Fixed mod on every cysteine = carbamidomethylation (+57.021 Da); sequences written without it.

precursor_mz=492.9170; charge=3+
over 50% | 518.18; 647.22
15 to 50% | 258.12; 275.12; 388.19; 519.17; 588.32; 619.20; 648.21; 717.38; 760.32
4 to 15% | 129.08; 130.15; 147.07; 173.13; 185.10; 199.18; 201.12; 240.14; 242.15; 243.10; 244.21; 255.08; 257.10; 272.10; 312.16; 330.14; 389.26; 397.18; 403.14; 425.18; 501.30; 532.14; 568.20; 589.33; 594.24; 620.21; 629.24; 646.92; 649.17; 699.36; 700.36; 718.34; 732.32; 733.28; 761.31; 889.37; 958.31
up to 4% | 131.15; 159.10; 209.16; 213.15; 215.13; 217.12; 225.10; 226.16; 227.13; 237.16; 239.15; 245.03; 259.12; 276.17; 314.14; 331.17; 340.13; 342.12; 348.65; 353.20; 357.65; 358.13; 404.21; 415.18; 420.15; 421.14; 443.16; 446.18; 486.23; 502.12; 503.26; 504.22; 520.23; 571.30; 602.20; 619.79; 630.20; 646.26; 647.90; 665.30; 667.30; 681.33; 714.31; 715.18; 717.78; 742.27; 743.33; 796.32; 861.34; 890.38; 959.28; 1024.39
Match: DRMDELESLIQK - high
Elemental formula: C61H105N17O23S | Theoretical neutral mass: 1475.7290 Da | Bonds covered: 11 of 11
Interpreted peaks: 129.08 -> y1-H2O, 147.07 -> y1, 244.21 -> a2, 255.08 -> b2-NH3, 257.10 -> y2-H2O, 258.12 -> y2-NH3, 272.10 -> b2, 275.12 -> y2, 388.19 -> y3, 389.26 -> y3 13C, 403.14 -> b3, 501.30 -> y4, 502.12 -> y4 13C, 518.18 -> b4, 519.17 -> b4 13C, 588.32 -> y5, 589.33 -> y5 13C, 619.20 -> a5, 629.24 -> b5-H2O, 647.22 -> b5, 681.33 -> y11++, 699.36 -> y6-H2O, 717.38 -> y6, 732.32 -> a6, 760.32 -> b6, 761.31 -> b6 13C, 889.37 -> b7, 890.38 -> b7 13C

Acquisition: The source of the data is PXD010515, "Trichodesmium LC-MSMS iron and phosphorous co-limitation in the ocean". Sample source (organism): Trichodesmium erythraeum IMS101. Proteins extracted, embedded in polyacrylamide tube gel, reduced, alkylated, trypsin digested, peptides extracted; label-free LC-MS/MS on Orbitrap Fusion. Recorded for this sample: strain: IMS101. Proteolytic enzyme: trypsin. What were the spectra measured on? Orbitrap Fusion. Fragment m/z values are accurate only to about 0.5.